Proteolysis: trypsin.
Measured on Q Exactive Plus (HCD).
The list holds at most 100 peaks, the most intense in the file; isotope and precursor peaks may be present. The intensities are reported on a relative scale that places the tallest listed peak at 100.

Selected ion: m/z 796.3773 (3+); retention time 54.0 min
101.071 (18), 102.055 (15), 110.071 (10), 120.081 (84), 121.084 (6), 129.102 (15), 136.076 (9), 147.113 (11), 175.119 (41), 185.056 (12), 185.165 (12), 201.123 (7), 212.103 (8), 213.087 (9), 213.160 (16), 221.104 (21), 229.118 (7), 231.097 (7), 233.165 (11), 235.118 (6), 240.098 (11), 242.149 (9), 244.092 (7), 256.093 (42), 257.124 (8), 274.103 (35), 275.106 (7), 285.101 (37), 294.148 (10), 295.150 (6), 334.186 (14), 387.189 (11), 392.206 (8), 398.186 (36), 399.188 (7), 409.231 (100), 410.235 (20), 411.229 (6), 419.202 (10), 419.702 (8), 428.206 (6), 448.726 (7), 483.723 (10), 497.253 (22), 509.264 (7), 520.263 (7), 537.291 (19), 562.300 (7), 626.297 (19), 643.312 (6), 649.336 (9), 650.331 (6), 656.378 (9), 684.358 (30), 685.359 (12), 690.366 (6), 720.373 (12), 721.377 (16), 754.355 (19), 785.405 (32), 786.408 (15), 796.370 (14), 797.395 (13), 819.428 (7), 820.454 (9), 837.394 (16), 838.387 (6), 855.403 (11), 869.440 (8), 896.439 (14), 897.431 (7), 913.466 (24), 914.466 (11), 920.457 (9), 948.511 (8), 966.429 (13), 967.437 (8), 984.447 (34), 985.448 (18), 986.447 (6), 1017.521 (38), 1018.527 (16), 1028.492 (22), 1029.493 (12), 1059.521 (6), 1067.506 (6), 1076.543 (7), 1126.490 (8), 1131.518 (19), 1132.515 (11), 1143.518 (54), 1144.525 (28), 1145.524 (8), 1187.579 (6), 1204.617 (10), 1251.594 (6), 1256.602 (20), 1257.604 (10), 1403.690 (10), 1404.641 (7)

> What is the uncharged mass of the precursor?
2386.110 Da. Working: subtract the proton mass 1.00728 from the m/z, then multiply by 3.

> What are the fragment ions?
175.119 y1 +R, 409.231 y3 +PH, 537.291 y4 +Q, 684.358 y5 +F, 785.405 y6 +T, 913.466 y7 +Q, 1028.492 y8 +D, 1143.518 y9 +D, 1256.602 y10 +I, 285.101 b2 +M(+15.99)H, 398.186 b3 +I, 497.253 b4 +V, 626.297 b5 +E, 754.355 b6 +Q, 855.403 b7 +T, 428.206 b7^2, 984.447 b8 +E, 1131.518 b9 +F, 392.206 y3-NH3, 520.263 y4-NH3, 896.439 y7-NH3, 448.726 y7-NH3^2, 1126.490 y9-NH3, 221.104 b2-CH4SO, 334.186 b3-CH4SO, 562.300 b5-CH4SO, 837.394 b7-H2O, 419.202 b7-H2O^2, 966.429 b8-H2O, 483.723 b8-H2O^2, 796.370 parent^3, 185.165 internal IV-CO, 201.123 internal VE-CO, 213.087 internal TE-H2O, 213.160 internal IV, 229.118 internal VE, 231.097 internal TE, 235.118 internal PH, 244.092 internal DQ, 101.071 imm Q, 102.055 imm E, 110.071 imm H, 120.081 imm F, 121.084 imm F isotope, 399.188 b3 isotope, 410.235 y3 isotope, 419.702 b7-H2O^2 isotope, 685.359 y5 isotope, 786.408 y6 isotope, 914.466 y7 isotope, 967.437 b8-H2O isotope, 985.448 b8 isotope, 986.447 b8 2nd isotope, 1029.493 y8 isotope, 1132.515 b9 isotope, 1144.525 y9 isotope, 1145.524 y9 2nd isotope, 1257.604 y10 isotope

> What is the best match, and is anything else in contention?
M(+15.99)HIVEQTEFIDDQTFQPHR, 0.99
Likely interfering peptide: DSAIQQQVANLQM(+15.99)K (2+, m/z 795.40): 147.113 y1, 274.103 b3, 294.148 y2, 387.189 b4, 649.336 y5, 720.373 y6